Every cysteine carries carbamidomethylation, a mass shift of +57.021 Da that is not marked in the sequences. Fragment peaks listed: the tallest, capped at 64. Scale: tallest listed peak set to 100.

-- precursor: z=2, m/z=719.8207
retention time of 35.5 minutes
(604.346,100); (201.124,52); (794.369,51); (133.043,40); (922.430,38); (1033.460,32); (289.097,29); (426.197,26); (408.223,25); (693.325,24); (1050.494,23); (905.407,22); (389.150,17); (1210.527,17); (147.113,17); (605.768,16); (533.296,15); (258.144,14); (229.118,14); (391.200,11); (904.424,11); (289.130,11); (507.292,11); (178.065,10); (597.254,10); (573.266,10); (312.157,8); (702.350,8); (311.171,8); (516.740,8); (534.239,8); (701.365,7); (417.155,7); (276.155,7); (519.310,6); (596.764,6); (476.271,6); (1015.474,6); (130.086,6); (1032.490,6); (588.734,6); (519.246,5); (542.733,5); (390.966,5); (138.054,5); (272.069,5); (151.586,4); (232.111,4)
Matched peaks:
* 147.113 = y1
* 276.155 = y2
* 476.271 = y4
* 533.296 = y5
* 693.325 = y6
* 794.369 = y7
* 922.430 = y8
* 1050.494 = y9
* 1210.527 = y10
* 605.768 = y10^2+
* 229.118 = b2
* 389.150 = b3
* 130.086 = y1-17
* 258.144 = y2-18
* 904.424 = y8-18
* 905.407 = y8-17
* 1032.490 = y9-18
* 1033.460 = y9-17
* 516.740 = y9-18^2+
* 596.764 = y10-18^2+
* 597.254 = y10-17^2+
* 201.124 = a2
* 289.097 = internal CQ
* 417.155 = internal CQQ
* 133.043 = imm(C(cam))
Candidates:
- DLCQQTCGSIEK (prob. 0.99)
Modifications: only the fixed ones
Elemental formula: C56H95N17O23S2
Calculated monoisotopic mass: 1437.6228 Da
Explained intensity: 62%
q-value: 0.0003
From protein: Tissue factor pathway inhibitor 2 (Tfpi2, O35536)
Protein positions: 80-91
Order not fixed by the main ion series: D1-L2, S9-I10

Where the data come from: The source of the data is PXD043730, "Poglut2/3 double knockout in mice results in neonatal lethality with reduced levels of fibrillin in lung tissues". The sample comes from Mus musculus. For digestion, trypsin was used. Fragmentation by HCD; spectra measured on Q Exactive.